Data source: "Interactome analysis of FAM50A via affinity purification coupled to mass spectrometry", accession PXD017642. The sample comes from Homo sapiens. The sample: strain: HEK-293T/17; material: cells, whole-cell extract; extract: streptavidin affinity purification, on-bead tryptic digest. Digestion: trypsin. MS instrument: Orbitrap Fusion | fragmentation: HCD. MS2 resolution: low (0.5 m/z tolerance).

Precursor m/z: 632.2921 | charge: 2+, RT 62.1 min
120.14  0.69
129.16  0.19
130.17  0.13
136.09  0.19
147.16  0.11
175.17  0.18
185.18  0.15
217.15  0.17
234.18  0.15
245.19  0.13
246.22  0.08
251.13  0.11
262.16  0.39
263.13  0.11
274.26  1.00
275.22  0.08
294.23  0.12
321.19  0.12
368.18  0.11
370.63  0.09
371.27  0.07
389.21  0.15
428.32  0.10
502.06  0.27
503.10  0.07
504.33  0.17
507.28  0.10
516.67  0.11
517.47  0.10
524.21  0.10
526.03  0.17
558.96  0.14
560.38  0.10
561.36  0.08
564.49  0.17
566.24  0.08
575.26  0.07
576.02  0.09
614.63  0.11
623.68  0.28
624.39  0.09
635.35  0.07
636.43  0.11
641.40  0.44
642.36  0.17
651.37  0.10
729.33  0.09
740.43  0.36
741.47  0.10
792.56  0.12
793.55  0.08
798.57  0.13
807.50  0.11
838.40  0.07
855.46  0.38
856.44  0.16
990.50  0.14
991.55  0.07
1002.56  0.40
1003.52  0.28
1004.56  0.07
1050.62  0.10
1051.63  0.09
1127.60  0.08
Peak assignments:
175.17,y1+
274.26,y2+
389.21,y3+
504.33,y4+
641.40,y5+
321.19,y5++
740.43,y6+
855.46,y7+
428.32,y7++
1002.56,y8+
502.06,y8++
558.96,y9++
262.16,b2+
524.21,b4+
990.50,b8+
371.27,y3-H2O+
838.40,y7-NH3+
245.19,b2-NH3+
507.28,b4-NH3+
234.18,a2+
642.36,y5+ iso1
741.47,y6+ iso1
856.44,y7+ iso1
991.55,b8+ iso1
1003.52,y8+ iso1
Proposed peptide: FNFDVHDDVR
P(correct): 99%
Modified residues: none
Organism: Homo sapiens
Neutral mass: 1262.570 Da
Specificity: one end was not made by the enzyme